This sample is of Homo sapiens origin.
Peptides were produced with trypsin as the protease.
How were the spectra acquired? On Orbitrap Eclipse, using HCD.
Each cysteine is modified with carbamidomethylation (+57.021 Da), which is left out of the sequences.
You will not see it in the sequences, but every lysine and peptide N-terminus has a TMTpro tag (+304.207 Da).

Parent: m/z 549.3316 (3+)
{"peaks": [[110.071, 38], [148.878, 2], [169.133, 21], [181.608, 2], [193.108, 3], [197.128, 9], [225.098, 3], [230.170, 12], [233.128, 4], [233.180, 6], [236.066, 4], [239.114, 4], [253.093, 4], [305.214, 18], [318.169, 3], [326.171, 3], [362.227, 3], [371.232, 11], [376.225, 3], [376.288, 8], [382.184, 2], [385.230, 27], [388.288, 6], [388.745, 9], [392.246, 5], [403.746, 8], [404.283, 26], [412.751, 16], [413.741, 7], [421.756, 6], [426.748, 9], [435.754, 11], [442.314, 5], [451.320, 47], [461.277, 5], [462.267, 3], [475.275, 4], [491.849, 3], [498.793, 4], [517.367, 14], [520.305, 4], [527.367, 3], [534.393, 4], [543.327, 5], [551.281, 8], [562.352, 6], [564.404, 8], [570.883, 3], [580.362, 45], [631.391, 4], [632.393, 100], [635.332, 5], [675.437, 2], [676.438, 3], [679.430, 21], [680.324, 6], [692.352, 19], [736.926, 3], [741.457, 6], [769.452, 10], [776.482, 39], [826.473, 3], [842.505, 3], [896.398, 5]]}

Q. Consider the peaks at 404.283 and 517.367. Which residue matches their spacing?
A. Observed difference: 113.084. Matching residue: leucine or isoleucine (L/I). Residue mass: 113.084.

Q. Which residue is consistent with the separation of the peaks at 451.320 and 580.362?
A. The two peaks differ by 129.042; this matches glutamate (E), residue mass 129.043.

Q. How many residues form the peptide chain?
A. The peptide has 9 residues.

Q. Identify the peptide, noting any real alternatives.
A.
1) VIDHTPVEK (confident, 99%)

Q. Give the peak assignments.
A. 632.39 is b3, 451.32 is y1, 580.36 is y2, 776.48 is y4, 110.07 is immonium H, 385.23 is b4++, 404.28 is b1, 169.13 is int(PV-CO), 679.43 is y3, 305.21 is intact tag, 517.37 is b2, 435.75 is b5++, 769.45 is b4, 197.13 is int(PV), 426.75 is b5-H2O++, 388.75 is y4++, 376.29 is a1, 741.46 is a4, 562.35 is y2-H2O, 543.33 is precursor-H2O+++, 498.79 is y6-H2O++, 475.28 is b6-H2O++, 239.11 is int(HT), 253.09 is int(DH), 326.17 is int(PVE), 225.10 is int(DH-CO), 376.23 is b4-H2O++

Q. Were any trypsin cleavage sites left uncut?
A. Zero.

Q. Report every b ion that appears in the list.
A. b1, b2, b3, b4 and b5.

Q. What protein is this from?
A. Msx2-interacting protein (SPEN, Q96T58), residues 890 to 898.